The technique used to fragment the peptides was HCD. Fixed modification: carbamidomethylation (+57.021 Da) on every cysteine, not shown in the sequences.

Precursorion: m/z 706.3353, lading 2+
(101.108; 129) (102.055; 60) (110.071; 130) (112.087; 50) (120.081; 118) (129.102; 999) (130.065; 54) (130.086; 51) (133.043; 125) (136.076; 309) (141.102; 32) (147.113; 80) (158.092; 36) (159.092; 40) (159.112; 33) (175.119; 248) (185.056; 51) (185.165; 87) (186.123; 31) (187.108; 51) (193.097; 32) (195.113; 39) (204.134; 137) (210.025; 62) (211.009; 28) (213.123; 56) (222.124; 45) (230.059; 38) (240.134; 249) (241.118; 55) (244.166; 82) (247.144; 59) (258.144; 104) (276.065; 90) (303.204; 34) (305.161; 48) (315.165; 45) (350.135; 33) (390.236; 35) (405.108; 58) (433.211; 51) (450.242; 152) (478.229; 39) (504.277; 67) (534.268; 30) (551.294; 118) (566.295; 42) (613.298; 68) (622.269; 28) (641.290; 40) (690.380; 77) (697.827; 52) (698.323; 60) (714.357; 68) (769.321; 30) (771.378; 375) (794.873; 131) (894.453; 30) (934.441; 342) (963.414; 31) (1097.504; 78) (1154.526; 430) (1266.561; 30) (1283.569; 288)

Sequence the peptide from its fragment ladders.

Since the precursor at m/z 706.3353 has charge 2+, its neutral mass is 1410.656 Da.

y series, read from the C-terminus, starting from water plus a proton (19.018):
y1 175.119: +156.101 = R
y ion 450.242: +275.123 = perhaps F + Q, or K + M(+15.99) (order unknown)
y ion 551.294: +101.052 = T
y ion 714.357: +163.063 = Y
y ion 771.378: +57.021 = G
y ion 934.441: +163.063 = Y
y ion 1097.504: +163.063 = Y
y ion 1154.526: +57.022 = G
y ion 1283.569: +129.043 = E
The last y ion falls 128.09 short of MH+, which corresponds to K

Take a proton (1.007) as the start and read the b series from the N-terminus:
b2 258.144: +257.137 = perhaps E + K, or R + T (order unknown)
b3 315.165: +57.021 = G
b4 478.229: +163.064 = Y
b5 641.290: +163.061 = Y

Together the steps give KEGYYGYT[gap 275.123]R, with each open stretch written as its mass.

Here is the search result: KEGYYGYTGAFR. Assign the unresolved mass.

275.123: GAF, 275.127 by calculation
Whole peptide: calculated 1410.657 Da, measured 1410.656.

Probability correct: 0.99
Peak labels: [(101.108, "a1"), (102.055, "imm(E)"), (112.087, "imm(R-NH3)"), (120.081, "imm(F)"), (136.076, "imm(Y)"), (158.092, "y1-NH3"), (175.119, "y1"), (240.134, "b2-H2O"), (241.118, "b2-NH3"), (258.144, "b2"), (305.161, "y2-NH3"), (315.165, "b3"), (350.135, "int. EGY"), (450.242, "y4"), (478.229, "b4"), (534.268, "y5-NH3"), (551.294, "y5"), (613.298, "a5"), (641.290, "b5"), (697.827, "p-NH3^2+"), (698.323, "p-NH3^2+ M+1"), (714.357, "y6"), (771.378, "y7"), (934.441, "y8"), (1097.504, "y9"), (1154.526, "y10"), (1283.569, "y11")]